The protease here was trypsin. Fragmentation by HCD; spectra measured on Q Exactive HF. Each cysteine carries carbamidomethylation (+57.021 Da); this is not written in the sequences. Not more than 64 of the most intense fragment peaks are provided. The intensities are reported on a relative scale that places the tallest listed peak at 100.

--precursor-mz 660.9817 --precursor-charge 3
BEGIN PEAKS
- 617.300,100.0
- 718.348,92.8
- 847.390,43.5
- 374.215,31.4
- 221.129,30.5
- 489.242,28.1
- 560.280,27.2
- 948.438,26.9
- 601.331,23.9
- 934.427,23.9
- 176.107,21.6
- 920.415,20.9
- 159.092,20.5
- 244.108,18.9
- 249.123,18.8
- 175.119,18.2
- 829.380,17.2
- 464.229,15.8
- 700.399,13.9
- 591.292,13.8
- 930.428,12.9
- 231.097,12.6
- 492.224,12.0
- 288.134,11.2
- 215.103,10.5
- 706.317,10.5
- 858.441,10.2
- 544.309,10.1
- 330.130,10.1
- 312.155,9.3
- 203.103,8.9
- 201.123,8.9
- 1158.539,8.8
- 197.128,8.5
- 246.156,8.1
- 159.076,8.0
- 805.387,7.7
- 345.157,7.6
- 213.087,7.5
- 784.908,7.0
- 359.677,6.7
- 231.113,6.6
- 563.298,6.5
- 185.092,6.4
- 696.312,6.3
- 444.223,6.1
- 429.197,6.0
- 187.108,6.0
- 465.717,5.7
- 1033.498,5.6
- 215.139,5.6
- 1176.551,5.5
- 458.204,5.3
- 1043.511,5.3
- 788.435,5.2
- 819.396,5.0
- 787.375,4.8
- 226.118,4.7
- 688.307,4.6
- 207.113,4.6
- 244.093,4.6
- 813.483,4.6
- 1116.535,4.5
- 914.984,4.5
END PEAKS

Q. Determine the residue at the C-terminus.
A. It is arginine (R).

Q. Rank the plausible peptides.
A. FTGWVDVDLTETGADQAR
Confidence in the match: firm, 99%

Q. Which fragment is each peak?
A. 175.119: y1, 246.156: y2, 374.215: y3, 489.242: y4, 560.280: y5, 617.300: y6, 718.348: y7, 359.677: y7²⁺, 847.390: y8, 948.438: y9, 1176.551: y11, 249.123: b2, 492.224: b4, 591.292: b5, 706.317: b6, 805.387: b7, 920.415: b8, 1033.498: b9, 829.380: y8-H2O, 930.428: y9-H2O, 465.717: y9-H2O²⁺, 1043.511: y10-H2O, 1158.539: y11-H2O, 231.113: b2-H2O, 288.134: b3-H2O, 688.307: b6-H2O, 787.375: b7-H2O, 1116.535: b10-H2O, 221.129: a2, 464.229: a4, 563.298: a5, 159.076: int TG, 187.108: int VD-CO, 197.128: int LT-H2O, 203.103: int TE-CO, 213.087: int TE-H2O, 215.103: int VD, 215.139: int LT, 231.097: int TE, 244.093: int DQ, 244.108: int GW, 330.130: int DVD, 345.157: int TGW, 429.197: int VDVD, 444.223: int TGWV, 458.204: int GWVD, 159.092: imm W

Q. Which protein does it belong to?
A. 2,3-bisphosphoglycerate-dependent phosphoglycerate mutase (gpmA, Q0KET8), residues 20 to 37.

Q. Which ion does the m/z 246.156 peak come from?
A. The annotation at m/z 246.156 is y2, which stands for the last 2 residues (AR), charge 1+.

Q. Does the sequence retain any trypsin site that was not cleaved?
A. It has none.

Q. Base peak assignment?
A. m/z 617.300 represents y6, namely the last 6 residues (GADQAR), charge 1+.